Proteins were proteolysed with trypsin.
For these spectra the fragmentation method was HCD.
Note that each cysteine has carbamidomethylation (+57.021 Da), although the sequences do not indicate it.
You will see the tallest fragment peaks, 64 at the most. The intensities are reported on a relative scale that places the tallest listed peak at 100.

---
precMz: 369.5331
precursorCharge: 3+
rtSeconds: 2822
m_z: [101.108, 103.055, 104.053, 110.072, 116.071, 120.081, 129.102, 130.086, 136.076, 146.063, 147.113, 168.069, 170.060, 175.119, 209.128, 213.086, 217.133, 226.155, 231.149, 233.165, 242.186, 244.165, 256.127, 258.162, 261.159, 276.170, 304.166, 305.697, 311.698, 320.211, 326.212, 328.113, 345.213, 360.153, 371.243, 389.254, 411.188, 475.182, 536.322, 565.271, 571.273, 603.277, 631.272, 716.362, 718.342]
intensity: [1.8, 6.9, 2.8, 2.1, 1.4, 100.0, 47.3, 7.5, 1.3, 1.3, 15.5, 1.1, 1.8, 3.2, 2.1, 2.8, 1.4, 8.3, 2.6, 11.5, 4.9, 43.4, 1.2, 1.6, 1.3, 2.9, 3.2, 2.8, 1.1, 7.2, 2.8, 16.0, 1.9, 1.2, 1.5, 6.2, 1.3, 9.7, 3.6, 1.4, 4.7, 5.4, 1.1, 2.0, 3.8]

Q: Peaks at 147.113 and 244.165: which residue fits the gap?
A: The residue mass of proline (P) is 97.053, which matches the gap of 97.052.

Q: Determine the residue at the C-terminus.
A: K, that is, lysine.

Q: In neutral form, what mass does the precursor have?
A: Applying (m/z − 1.00728) × 3 yields 1105.577 Da.

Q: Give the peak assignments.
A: 147.113 (y1), 244.165 (y2), 571.273 (y5), 718.342 (y6), 261.159 (b2), 389.254 (b3), 536.322 (b4), 129.102 (y1-H2O), 130.086 (y1-NH3), 226.155 (y2-H2O), 371.243 (b3-H2O), 233.165 (a2), 213.086 (PD internal), 242.186 (LK internal), 276.170 (KF internal), 328.113 (PDD internal), 360.153 (FPD internal), 475.182 (FPDD internal), 101.108 (imm(K)), 120.081 (imm(F))

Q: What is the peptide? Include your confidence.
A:
#1 FLKFPDDPK (strong)

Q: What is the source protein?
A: Citron Rho-interacting kinase (CIT, O14578), residues 321 to 329.

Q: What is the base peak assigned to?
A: The peak at m/z 120.081 is assigned to imm(F), which represents the immonium ion of phenylalanine.

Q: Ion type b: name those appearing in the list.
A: b2, b3 and b4.

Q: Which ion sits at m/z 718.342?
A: m/z 718.342 is identified as y6, representing the last 6 residues (FPDDPK), charge 1+.